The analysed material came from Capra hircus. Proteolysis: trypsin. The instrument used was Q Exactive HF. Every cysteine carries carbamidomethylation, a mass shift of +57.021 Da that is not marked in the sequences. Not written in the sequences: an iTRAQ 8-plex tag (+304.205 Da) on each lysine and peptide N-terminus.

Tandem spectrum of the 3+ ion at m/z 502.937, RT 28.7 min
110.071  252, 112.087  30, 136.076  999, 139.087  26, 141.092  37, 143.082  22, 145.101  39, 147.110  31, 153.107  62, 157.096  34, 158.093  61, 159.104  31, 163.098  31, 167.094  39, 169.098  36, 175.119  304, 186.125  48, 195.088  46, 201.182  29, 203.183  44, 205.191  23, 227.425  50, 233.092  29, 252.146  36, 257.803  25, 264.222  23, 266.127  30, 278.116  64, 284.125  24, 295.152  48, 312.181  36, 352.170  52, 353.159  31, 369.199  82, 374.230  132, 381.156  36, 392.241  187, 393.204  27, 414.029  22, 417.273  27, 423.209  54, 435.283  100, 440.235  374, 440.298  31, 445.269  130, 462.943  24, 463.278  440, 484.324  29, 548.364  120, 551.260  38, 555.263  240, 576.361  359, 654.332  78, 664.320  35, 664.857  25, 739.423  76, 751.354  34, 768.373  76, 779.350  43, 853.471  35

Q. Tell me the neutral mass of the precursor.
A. Using (m/z − 1.00728) × 3, the mass is 1505.789 Da.

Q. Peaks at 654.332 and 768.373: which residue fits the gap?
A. The spacing of 114.041 matches asparagine (N), whose residue mass is 114.043.

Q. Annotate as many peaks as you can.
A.
m/z 175.12: y1
m/z 312.18: y2
m/z 369.20: y3
m/z 440.24: y4
m/z 555.26: y5
m/z 654.33: y6
m/z 768.37: y7
m/z 392.24: b1
m/z 463.28: b2
m/z 576.36: b3
m/z 739.42: b4
m/z 853.47: b5
m/z 158.09: y1-NH3
m/z 295.15: y2-NH3
m/z 352.17: y3-NH3
m/z 423.21: y4-NH3
m/z 751.35: y7-NH3
m/z 445.27: b2-H2O
m/z 435.28: a2
m/z 548.36: a3
m/z 167.09: GH-CO internal
m/z 195.09: GH internal
m/z 266.13: AGH internal
m/z 110.07: imm H
m/z 112.09: imm R-NH3
m/z 136.08: imm Y

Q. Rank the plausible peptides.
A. SALYNVDAGHR, secure

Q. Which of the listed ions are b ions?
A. b1, b2, b3, b4 and b5.

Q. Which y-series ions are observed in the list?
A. y1, y2, y3, y4, y5, y6 and y7.

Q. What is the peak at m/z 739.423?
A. The ion observed at m/z 739.423 is b4. It represents the first 4 residues (SALY), charge 1+.